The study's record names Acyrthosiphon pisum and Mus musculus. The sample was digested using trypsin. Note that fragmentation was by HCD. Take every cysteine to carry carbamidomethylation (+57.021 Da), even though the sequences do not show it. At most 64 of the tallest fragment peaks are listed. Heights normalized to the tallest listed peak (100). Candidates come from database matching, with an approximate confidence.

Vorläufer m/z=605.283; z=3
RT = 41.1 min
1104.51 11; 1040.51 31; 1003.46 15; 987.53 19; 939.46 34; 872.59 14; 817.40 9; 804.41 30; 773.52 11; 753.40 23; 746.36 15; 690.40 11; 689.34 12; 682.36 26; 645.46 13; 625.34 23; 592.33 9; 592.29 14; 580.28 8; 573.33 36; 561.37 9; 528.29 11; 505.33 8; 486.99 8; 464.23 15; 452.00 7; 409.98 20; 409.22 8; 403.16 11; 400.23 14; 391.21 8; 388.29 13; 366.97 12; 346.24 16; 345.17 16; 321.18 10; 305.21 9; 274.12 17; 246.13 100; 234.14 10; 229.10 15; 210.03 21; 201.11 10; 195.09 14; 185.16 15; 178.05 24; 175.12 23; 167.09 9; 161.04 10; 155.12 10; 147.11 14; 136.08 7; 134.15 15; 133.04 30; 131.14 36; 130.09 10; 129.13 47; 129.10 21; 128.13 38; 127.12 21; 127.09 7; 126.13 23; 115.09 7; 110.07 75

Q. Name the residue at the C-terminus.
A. Arginine [R].

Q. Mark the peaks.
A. {"175.12": "y1 +R", "464.23": "y4 +AM[+15.9949]A", "592.29": "y5 +Q", "689.34": "y6 +P", "345.17": "y6++", "746.36": "y7 +G", "817.40": "y8 +A", "1003.46": "y10 +GE", "1104.51": "y11 +T", "274.12": "b2 +CL", "403.16": "b3 +E", "400.23": "y4-CH4SO", "528.29": "y5-CH4SO", "625.34": "y6-CH4SO", "682.36": "y7-CH4SO", "753.40": "y8-CH4SO", "939.46": "y10-CH4SO", "1040.51": "y11-CH4SO", "133.04": "a1", "246.13": "a2", "409.22": "int(LGHT)", "110.07": "Imm-H"}

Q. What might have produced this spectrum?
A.
* CLELGHTGEAGPQAM[+15.9949]AR - 99%

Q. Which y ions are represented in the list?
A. y1, y4, y5, y6, y7, y8, y10 and y11.

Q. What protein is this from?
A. Phosphoribosylformylglycinamidine synthase (Pfas, Q5SUR0, Mus musculus), residues 974 to 990.

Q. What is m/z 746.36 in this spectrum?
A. m/z 746.36 represents y7, namely the last 7 residues (GPQAMAR), charge 1+.

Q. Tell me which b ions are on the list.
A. b2 and b3.